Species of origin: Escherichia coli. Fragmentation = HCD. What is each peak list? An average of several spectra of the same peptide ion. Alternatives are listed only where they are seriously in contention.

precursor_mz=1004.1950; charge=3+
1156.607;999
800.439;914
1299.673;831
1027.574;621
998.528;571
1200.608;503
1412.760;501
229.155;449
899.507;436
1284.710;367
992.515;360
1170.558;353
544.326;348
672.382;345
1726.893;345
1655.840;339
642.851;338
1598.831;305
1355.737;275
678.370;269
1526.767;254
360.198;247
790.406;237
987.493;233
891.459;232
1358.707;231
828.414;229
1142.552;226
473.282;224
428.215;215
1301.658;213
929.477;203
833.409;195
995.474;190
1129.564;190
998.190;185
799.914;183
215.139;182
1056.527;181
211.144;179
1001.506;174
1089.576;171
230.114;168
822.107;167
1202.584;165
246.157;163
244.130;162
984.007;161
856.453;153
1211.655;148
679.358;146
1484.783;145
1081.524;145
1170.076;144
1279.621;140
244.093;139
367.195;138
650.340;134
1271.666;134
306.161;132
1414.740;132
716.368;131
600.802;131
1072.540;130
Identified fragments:
m/z 246.157: y2 +AR
m/z 360.198: y3 +N
m/z 473.282: y4 +L
m/z 544.326: y5 +A
m/z 672.382: y6 +Q
m/z 800.439: y7 +Q
m/z 899.507: y8 +V
m/z 1027.574: y9 +Q
m/z 1156.607: y10 +E
m/z 1284.710: y11 +K
m/z 642.851: y11(2+)
m/z 1355.737: y12 +A
m/z 678.370: y12(2+)
m/z 1484.783: y13 +E
m/z 1598.831: y14 +N
m/z 799.914: y14(2+)
m/z 856.453: y15(2+) +I
m/z 1089.576: y21(2+)
m/z 929.477: y26(3+)
m/z 833.409: b7
m/z 1001.506: b9 +PA
m/z 1072.540: b10 +A
m/z 1129.564: b11 +G
m/z 1200.608: b12 +A
m/z 600.802: b12(2+)
m/z 1299.673: b13 +V
m/z 650.340: b13(2+)
m/z 1412.760: b14 +I
m/z 1526.767: b15 +N
m/z 1655.840: b16 +E
m/z 828.414: b16(2+)
m/z 1726.893: b17 +A
m/z 992.515: b19(2+) +KE
m/z 1056.527: b20(2+) +Q
m/z 984.007: b19-NH3(2+)
m/z 1271.666: a13
m/z 998.190: p-H2O(3+)
m/z 998.528: p-NH3(3+)
m/z 211.144: internal-LP
m/z 244.093: internal-NE
m/z 428.215: internal-INEA
Peptide candidates:
#1 E(-18.01)LPPEERPAAGAVINEAKEQVQQALNAR [near certain]
Elemental formula: C129H212N40O43
Matched intensity: 74%
Protein match: Phenylalanine--tRNA ligase alpha subunit (pheS, P08312)
Location: 47-74
Organism: Escherichia coli
Stretches of unproven order: E1-L2, P3-R7, P8-A9, A27-R28